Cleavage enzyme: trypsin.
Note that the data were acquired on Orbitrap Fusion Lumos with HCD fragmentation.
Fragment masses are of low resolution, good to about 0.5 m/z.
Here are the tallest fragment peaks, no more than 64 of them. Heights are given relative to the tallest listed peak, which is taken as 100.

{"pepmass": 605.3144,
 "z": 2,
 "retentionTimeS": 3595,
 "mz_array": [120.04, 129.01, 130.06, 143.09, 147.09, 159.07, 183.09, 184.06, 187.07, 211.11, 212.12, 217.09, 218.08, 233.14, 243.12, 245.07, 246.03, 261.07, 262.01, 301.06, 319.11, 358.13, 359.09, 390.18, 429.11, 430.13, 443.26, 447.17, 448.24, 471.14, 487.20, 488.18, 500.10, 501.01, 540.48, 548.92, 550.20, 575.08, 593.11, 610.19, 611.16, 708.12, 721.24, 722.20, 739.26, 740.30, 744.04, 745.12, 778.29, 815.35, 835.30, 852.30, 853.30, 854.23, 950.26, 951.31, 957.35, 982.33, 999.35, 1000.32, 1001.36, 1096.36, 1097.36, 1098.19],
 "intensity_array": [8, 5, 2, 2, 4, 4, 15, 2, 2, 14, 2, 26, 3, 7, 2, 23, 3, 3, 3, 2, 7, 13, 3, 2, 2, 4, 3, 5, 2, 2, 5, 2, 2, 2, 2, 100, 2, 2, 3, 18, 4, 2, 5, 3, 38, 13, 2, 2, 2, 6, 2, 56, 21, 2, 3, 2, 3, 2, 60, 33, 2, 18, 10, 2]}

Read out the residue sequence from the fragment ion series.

The precursor's neutral mass is 1208.614 Da, given m/z 605.3144 and charge 2+.

Reading from the C-terminal end, the y series starts at water plus a proton (19.018):
y1 147.09: +128.07 = K/Q
y3 319.11: +172.02 = a gap consistent with A + T, or D + G
y4 447.17: +128.06 = K/Q
y5 610.19: +163.02 = Y
y6 739.26: +129.07 = E
y7 852.30: +113.04 = L/I
y8 999.35: +147.05 = F
y9 1096.36: +97.01 = P
Interval from the last y ion to the full peptide (MH+): 113.26 = L/I

Beginning at a proton (1.007), read the b ions from the N-terminus:
b2 211.11: +210.10 = a gap consistent with L/I + P
b3 358.13: +147.02 = F

Result: LPFLEY(K/Q)<172.02>(K/Q), incomplete where a mass is shown. Any L could be I.

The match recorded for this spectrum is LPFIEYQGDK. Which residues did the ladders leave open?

- GD: calculated 172.048, observed 172.02
Calculated mass 1208.608 Da; observed 1208.614 Da.

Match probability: 99%
Marked peaks:
mz,ion
120.04,imm. F
129.01,y1-H2O
147.09,y1
183.09,a2
211.11,b2
245.07,y2-NH3
319.11,y3
358.13,b3
359.09,b3 isotope
429.11,y4-H2O
430.13,y4-NH3
443.26,a4
447.17,y4
448.24,y4 isotope
548.92,y9++
593.11,y5-NH3
610.19,y5
611.16,y5 isotope
721.24,y6-H2O
739.26,y6
740.30,y6 isotope
852.30,y7
853.30,y7 isotope
999.35,y8
1000.32,y8 isotope
1096.36,y9
1097.36,y9 isotope